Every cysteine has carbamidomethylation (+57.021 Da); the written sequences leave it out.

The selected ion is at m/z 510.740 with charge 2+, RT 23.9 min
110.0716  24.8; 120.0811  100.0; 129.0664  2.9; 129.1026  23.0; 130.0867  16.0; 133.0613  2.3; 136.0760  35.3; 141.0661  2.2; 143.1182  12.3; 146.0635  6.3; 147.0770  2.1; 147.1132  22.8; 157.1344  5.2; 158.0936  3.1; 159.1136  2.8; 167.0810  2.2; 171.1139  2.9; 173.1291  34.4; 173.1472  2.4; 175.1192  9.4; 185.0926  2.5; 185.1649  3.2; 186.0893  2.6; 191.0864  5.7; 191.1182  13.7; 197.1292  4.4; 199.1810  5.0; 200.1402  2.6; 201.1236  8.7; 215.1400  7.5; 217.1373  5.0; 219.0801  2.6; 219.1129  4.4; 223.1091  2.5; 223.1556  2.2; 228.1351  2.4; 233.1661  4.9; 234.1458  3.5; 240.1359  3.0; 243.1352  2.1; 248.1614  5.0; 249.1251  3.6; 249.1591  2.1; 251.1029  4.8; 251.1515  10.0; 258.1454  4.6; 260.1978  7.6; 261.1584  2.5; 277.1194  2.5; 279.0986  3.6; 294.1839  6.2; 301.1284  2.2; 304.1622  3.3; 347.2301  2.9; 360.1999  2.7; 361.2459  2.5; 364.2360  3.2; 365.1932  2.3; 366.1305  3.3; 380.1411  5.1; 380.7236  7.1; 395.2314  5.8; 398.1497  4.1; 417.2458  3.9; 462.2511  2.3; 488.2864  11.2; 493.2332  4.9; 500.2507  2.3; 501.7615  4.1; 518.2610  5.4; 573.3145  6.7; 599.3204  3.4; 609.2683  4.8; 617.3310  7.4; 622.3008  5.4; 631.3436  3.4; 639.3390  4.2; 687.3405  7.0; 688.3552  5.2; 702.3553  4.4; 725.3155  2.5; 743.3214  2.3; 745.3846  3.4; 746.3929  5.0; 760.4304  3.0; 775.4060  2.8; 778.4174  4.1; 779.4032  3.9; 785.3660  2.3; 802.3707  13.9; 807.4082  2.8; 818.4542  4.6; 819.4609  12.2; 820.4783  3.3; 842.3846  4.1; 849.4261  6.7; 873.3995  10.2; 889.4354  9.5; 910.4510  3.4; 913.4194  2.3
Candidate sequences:
1) FADYETFK | 0.99
PTMs: none
Formula: C49H65N9O15
Explained intensity: 38%
Backbone bonds with an ion: 6 of 7
Residues the ladder does not order: Y4-E5
Peak annotations:
147.1132	y(1)+
294.1839	y(2)+
395.2314	y(3)+
687.3405	y(5)+
802.3707	y(6)+
873.3995	y(7)+
219.1129	b(2)+
129.1026	y(1)-H2O+
130.0867	y(1)-NH3+
191.1182	a(2)+
120.0811	imm. F
136.0760	imm. Y

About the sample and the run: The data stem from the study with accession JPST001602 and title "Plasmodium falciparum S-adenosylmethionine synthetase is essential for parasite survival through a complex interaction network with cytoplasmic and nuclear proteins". Experimental condition: organism: Plasmodium falciparum; strain: NF54; extract: streptavidin pull-down of biotinylated proteins; method: nanoLC-MS/MS Orbitrap Exploris 480 DDA positive mode. The digesting enzyme was trypsin. Fragmentation used: HCD.